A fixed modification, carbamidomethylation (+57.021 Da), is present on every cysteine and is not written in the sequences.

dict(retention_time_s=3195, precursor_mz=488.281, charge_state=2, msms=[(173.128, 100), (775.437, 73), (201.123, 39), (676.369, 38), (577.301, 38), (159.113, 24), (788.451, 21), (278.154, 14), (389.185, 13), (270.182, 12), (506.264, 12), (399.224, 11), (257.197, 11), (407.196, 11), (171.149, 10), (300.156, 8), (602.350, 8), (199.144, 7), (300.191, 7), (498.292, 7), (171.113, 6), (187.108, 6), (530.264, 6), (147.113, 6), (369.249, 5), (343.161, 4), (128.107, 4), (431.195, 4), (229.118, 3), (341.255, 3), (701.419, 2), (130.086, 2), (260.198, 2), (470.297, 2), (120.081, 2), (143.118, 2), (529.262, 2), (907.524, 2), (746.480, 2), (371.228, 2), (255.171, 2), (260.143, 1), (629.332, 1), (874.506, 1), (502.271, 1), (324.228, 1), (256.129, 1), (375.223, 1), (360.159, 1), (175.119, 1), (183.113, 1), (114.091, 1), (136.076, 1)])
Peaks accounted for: 147.113 (y1 +K), 278.154 (y2 +M), 407.196 (y3 +E), 506.264 (y4 +V), 577.301 (y5 +A), 676.369 (y6 +V), 775.437 (y7 +V), 874.506 (y8 +V), 201.123 (b2 +TV), 300.191 (b3 +V), 470.297 (b5 +VA), 130.086 (y1-NH3), 260.143 (y2-H2O), 389.185 (y3-H2O), 183.113 (b2-H2O), 173.128 (a2), 143.118 (int. VA-CO), 171.113 (int. VA), 171.149 (int. VV-CO), 199.144 (int. VV), 229.118 (int. VE), 270.182 (int. VVA), 300.156 (int. AVE), 360.159 (int. VEM), 369.249 (int. VVVA), 399.224 (int. VAVE), 431.195 (int. AVEM)
Leading candidate: TVVVAVEMK
Estimated probability: 0.99
Modifications: none
Intensity explained: 78%
Neutral mass: 974.547 Da
Order not shown by the fragments: none

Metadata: enzyme=trypsin. Note that the instrument was Orbitrap Exploris 480.